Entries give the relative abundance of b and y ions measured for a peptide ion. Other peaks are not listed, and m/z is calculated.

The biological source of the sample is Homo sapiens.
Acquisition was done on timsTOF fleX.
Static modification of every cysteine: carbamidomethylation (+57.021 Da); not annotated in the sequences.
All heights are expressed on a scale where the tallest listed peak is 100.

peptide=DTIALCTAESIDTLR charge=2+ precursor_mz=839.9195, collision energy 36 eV
Mz 288.203 Int 65 <y2>
Mz 330.166 Int 74 <b3>
Mz 389.251 Int 57 <y3>
Mz 401.203 Int 100 <b4>
Mz 504.278 Int 64 <y4>
Mz 514.287 Int 81 <b5>
Mz 617.362 Int 44 <y5>
Mz 674.318 Int 19 <b6>
Mz 704.394 Int 54 <y6>
Mz 775.365 Int 57 <b7>
Mz 833.436 Int 63 <y7>
Mz 846.403 Int 52 <b8>
Mz 904.473 Int 52 <y8>
Mz 975.445 Int 17 <b9>
Mz 1005.521 Int 54 <y9>
Mz 1062.477 Int 41 <b10>
Mz 1165.552 Int 98 <y10>
Mz 1175.561 Int 24 <b11>
Mz 1278.636 Int 43 <y11>
Mz 1349.673 Int 23 <y12>
Mz 1391.636 Int 34 <b13>

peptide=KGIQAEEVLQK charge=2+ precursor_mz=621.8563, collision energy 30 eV
Mz 275.171 Int 65 <y2>
Mz 487.324 Int 67 <y4>
Mz 498.303 Int 53 <b5>
Mz 616.366 Int 88 <y5>
Mz 627.346 Int 39 <b6>
Mz 745.409 Int 41 <y6>
Mz 756.389 Int 79 <b7>
Mz 816.446 Int 35 <y7>
Mz 855.457 Int 59 <b8>
Mz 944.505 Int 69 <y8>
Mz 968.541 Int 60 <b9>
Mz 1057.589 Int 100 <y9>
Mz 1096.600 Int 15 <b10>
Mz 1114.610 Int 46 <y10>

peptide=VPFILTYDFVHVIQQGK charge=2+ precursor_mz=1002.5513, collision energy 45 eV
Mz 573.336 Int 70 <y5>
Mz 671.413 Int 62 <b6>
Mz 672.404 Int 70 <y6>
Mz 834.476 Int 40 <b7>
Mz 1055.600 Int 84 <y9>
Mz 1170.627 Int 100 <y10>
Mz 1332.699 Int 71 <b11>
Mz 1547.822 Int 37 <y13>

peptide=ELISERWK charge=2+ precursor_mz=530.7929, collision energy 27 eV
Mz 243.134 Int 20 <b2>
Mz 333.192 Int 18 <y2>
Mz 356.218 Int 39 <b3>
Mz 443.250 Int 15 <b4>
Mz 489.293 Int 22 <y3>
Mz 618.336 Int 16 <y4>
Mz 705.368 Int 100 <y5>
Mz 728.394 Int 18 <b6>
Mz 818.452 Int 26 <y6>
Mz 914.473 Int 8 <b7>
Mz 931.536 Int 9 <y7>

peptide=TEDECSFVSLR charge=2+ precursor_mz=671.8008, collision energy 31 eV
Mz 375.235 Int 56 <y3>
Mz 621.372 Int 68 <y5>
Mz 708.404 Int 100 <y6>
Mz 868.435 Int 48 <y7>
Mz 869.298 Int 39 <b7>
Mz 997.477 Int 38 <y8>
Mz 1055.399 Int 54 <b9>
Mz 1112.504 Int 54 <y9>

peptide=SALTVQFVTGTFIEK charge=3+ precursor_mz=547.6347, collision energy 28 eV
Mz 389.239 Int 57 <y3>
Mz 600.335 Int 35 <b6>
Mz 637.356 Int 31 <y5>
Mz 694.377 Int 51 <y6>
Mz 747.404 Int 30 <b7>
Mz 795.425 Int 75 <y7>
Mz 846.472 Int 100 <b8>
Mz 894.493 Int 88 <y8>
Mz 1169.620 Int 50 <y10>

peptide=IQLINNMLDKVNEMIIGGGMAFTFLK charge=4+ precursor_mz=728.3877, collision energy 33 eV
Mz 242.150 Int 39 <b2>
Mz 355.234 Int 33 <b3>
Mz 468.318 Int 20 <b4>
Mz 508.313 Int 35 <y4>
Mz 571.307 Int 67 <y11 2+>
Mz 582.361 Int 44 <b5>
Mz 592.329 Int 26 <b10 2+>
Mz 655.381 Int 39 <y5>
Mz 696.404 Int 19 <b6>
Mz 698.884 Int 42 <b12 2+>
Mz 726.419 Int 15 <y6>
Mz 763.406 Int 100 <b13 2+>
Mz 814.912 Int 35 <y15 2+>
Mz 827.444 Int 14 <b7>
Mz 828.926 Int 84 <b14 2+>
Mz 857.459 Int 52 <y7>
Mz 885.468 Int 47 <b15 2+>
Mz 914.480 Int 38 <y8>
Mz 928.494 Int 41 <y17 2+>
Mz 940.528 Int 17 <b8>
Mz 971.502 Int 28 <y9>
Mz 1027.542 Int 47 <b19 2+>
Mz 1028.523 Int 57 <y10>
Mz 1093.062 Int 35 <b20 2+>
Mz 1141.607 Int 21 <y11>
Mz 1282.719 Int 27 <b11>

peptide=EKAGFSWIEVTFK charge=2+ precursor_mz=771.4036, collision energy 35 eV
Mz 329.182 Int 30 <b3>
Mz 395.229 Int 100 <y3>
Mz 494.297 Int 35 <y4>
Mz 533.272 Int 22 <b5>
Mz 623.340 Int 20 <y5>
Mz 736.424 Int 55 <y6>
Mz 806.383 Int 47 <b7>
Mz 919.467 Int 44 <b8>
Mz 922.503 Int 32 <y7>
Mz 1009.535 Int 17 <y8>
Mz 1147.578 Int 27 <b10>
Mz 1156.604 Int 17 <y9>
Mz 1213.625 Int 35 <y10>
Mz 1284.662 Int 39 <y11>
Mz 1395.694 Int 46 <b12>

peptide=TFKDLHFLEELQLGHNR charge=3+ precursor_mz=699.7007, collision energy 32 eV
Mz 419.238 Int 37 <y7 2+>
Mz 426.221 Int 54 <y3>
Mz 483.242 Int 28 <y4>
Mz 548.281 Int 67 <y9 2+>
Mz 596.326 Int 50 <y5>
Mz 605.329 Int 50 <b5>
Mz 630.817 Int 100 <b10 2+>
Mz 678.357 Int 94 <y11 2+>
Mz 724.385 Int 30 <y6>
Mz 746.886 Int 68 <y12 2+>
Mz 751.388 Int 52 <b12 2+>
Mz 803.428 Int 81 <y13 2+>
Mz 807.930 Int 57 <b13 2+>
Mz 836.441 Int 44 <b14 2+>
Mz 860.942 Int 58 <y14 2+>
Mz 924.989 Int 37 <y15 2+>
Mz 961.992 Int 52 <b16 2+>
Mz 966.512 Int 31 <y8>
Mz 1002.541 Int 49 <b8>
Mz 1095.554 Int 30 <y9>
Mz 1208.638 Int 45 <y10>